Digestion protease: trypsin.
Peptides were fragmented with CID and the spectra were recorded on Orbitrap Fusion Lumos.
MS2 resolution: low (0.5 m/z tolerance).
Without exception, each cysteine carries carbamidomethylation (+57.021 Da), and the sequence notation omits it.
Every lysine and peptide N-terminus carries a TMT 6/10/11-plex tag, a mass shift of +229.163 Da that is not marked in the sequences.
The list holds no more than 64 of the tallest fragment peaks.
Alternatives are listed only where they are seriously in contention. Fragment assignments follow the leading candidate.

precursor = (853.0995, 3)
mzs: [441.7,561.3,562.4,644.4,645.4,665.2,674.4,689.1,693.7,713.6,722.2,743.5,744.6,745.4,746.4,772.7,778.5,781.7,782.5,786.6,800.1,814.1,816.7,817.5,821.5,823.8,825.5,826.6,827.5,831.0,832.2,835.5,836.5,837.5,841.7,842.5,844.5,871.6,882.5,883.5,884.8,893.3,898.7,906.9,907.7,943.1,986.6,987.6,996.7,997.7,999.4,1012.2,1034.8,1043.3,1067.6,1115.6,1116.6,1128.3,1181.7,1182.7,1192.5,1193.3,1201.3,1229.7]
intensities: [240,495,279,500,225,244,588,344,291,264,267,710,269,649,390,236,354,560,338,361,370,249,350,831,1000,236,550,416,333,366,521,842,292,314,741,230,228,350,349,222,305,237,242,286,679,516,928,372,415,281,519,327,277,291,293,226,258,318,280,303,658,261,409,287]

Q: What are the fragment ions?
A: 561.3 is y5, 674.4 is y6, 745.4 is y7, 882.5 is y8, 441.7 is y8 2+, 996.7 is y9, 1067.6 is y10, 1181.7 is y11, 665.2 is y12 2+, 722.2 is y13 2+, 786.6 is y14 2+, 644.4 is b4, 743.5 is b5, 871.6 is b6, 986.6 is b7, 1115.6 is b8, 1229.7 is b9, 689.1 is b10 2+, 781.7 is b12 2+, 906.9 is b14 2+, 645.4 is b4 isotope, 744.6 is b5 isotope, 746.4 is y7 isotope, 883.5 is y8 isotope, 987.6 is b7 isotope, 997.7 is y9 isotope

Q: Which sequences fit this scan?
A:
1. ELTAVQDENFNANHALSGLER (99%)

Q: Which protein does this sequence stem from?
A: Laminin subunit beta-2 (Lamb2, Q61292), residues 1283 to 1303.

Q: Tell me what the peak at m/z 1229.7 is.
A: Ion b9 is the peak at m/z 1229.7: the first 9 residues (ELTAVQDEN), charge 1+.

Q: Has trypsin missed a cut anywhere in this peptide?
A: Count: 0.

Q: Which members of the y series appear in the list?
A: y5, y6, y7, y8, y9, y10, y11, y12, y13 and y14.